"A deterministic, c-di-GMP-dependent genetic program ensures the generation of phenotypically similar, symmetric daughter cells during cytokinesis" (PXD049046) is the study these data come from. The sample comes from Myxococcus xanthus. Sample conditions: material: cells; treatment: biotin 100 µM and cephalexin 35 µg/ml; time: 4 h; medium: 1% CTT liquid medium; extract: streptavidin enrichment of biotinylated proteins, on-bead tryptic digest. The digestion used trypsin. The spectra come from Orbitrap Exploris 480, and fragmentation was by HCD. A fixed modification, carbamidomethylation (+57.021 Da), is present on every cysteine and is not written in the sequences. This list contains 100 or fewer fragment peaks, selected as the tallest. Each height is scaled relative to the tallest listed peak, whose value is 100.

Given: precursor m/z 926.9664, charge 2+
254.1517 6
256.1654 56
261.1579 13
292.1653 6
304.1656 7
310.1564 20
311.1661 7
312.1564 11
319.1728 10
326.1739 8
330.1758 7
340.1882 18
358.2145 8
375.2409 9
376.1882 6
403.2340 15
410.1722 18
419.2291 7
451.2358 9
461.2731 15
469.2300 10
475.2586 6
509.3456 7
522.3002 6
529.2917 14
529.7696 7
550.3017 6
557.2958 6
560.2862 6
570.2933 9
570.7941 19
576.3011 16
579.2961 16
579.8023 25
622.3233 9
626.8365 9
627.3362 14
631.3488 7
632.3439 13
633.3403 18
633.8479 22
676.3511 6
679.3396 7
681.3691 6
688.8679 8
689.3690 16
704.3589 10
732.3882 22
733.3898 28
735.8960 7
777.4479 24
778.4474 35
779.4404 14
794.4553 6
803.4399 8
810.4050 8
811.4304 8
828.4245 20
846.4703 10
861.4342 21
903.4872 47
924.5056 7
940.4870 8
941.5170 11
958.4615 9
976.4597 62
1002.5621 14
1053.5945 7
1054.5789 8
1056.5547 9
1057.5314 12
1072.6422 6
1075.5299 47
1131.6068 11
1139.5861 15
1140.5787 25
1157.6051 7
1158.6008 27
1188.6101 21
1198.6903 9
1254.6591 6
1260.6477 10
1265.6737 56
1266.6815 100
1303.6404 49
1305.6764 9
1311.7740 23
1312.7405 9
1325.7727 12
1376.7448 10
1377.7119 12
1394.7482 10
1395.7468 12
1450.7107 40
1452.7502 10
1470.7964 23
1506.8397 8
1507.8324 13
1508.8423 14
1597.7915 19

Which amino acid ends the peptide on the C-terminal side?
It is lysine (K).

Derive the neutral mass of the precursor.
1851.918 Da. Working: subtract the proton mass 1.00728 from the m/z, then multiply by 2.

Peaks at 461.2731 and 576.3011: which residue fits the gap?
The spacing of 115.0280 matches aspartate (D), whose residue mass is 115.0269.

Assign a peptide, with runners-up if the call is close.
GVVFFDLVDEGVDSLNK
ID confidence: very strong, 99%

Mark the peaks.
y9 976.4597, b3 256.1654, y12 1303.6404, y10 1075.5299, y13 1450.7107, y7 732.3882, y11 1188.6101, y8 861.4342, y14 1597.7915, FFD internal 410.1722, y5 576.3011, y4 461.2731, b4 403.2340, y2 261.1579, y10-H2O 1057.5314, a4 375.2409, y9-H2O 958.4615, FDLV internal 475.2586, b5 550.3017, FDL internal 376.1882

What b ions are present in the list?
b3, b4 and b5.